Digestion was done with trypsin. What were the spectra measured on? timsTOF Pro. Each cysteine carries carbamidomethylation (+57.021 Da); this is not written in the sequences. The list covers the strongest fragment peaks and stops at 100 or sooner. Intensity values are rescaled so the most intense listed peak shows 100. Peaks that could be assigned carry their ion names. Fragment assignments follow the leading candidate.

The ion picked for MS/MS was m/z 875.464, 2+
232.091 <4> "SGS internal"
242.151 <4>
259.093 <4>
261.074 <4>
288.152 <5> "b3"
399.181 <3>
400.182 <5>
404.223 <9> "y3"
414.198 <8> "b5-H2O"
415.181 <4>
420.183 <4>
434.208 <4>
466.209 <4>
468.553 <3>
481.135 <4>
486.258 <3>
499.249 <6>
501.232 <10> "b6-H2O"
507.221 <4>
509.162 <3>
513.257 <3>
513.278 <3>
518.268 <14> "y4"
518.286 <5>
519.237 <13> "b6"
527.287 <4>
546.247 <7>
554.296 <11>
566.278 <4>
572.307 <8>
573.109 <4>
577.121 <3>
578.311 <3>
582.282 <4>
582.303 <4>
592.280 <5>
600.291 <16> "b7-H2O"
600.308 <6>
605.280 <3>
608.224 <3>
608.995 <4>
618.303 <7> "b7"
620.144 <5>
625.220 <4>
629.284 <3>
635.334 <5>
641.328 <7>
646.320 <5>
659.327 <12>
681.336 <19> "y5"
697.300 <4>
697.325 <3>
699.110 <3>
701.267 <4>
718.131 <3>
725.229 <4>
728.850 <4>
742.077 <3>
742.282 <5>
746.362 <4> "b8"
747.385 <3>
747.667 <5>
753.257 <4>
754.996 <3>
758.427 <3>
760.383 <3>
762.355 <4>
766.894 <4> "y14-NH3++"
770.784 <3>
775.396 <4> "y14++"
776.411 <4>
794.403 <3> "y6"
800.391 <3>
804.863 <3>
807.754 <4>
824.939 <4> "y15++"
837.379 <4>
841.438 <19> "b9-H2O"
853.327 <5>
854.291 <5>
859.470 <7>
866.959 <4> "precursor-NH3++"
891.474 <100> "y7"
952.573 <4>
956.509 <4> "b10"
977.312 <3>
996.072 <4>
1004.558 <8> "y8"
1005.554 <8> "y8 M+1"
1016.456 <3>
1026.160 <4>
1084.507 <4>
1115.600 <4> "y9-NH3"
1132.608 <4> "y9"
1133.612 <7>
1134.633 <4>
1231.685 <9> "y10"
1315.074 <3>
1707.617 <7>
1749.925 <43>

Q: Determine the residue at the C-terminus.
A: K (lysine).

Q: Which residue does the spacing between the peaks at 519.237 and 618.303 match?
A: Spacing 99.066 -> valine (V), residue mass 99.068.

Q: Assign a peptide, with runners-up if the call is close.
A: TVSGSSVQLPIYNWAK
Chance of being right: 99%

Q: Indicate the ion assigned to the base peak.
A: The peak at m/z 891.474 is assigned to y7, which represents the last 7 residues (PIYNWAK), charge 1+.

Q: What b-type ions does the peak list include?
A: b3, b6, b7, b8 and b10.